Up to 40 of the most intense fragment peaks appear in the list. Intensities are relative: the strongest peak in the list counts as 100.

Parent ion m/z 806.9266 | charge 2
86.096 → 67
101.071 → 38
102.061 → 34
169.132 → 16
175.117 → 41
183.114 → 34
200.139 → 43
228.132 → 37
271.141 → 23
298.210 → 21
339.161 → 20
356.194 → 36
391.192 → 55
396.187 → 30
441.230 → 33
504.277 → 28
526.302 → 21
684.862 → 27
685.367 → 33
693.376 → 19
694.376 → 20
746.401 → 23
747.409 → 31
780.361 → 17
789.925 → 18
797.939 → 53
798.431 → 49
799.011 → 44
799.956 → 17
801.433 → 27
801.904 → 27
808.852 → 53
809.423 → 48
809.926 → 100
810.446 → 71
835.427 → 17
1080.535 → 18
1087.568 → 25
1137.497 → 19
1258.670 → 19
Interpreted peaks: 86.096 = L/I immonium; 101.071 = a1; 175.117 = y1; 200.139 = a2; 228.132 = b2; 339.161 = b3-NH3; 356.194 = b3; 391.192 = y3; 396.187 = b4-NH3; 504.277 = y4; 526.302 = b5; 684.862 = y12-NH3++; 685.367 = y12-NH3++ iso1; 693.376 = y12++; 746.401 = y6; 797.939 = p-H2O++; 798.431 = p-NH3++; 1087.568 = y9
Plausible peptides:
* QVQGINNIELITDR	confident, 99%
PTMs: none; Chemical formula: C68H117N21O24; Precursor mass error: -12.0 ppm; Backbone bonds with an ion: 7 of 13; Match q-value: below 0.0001; Residues the ladder does not order: Q1-V2, G4-I5, N6-I8, E9-L10, T12-D13

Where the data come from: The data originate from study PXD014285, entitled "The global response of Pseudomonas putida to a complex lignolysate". Sample organism: Pseudomonas putida KT2440. Recorded for this sample: strain: KT2440; material: cell pellet; time: 10 hours. Enzyme used for proteolysis: trypsin. Spectra from 6550 iFunnel Q-TOF LC/MS.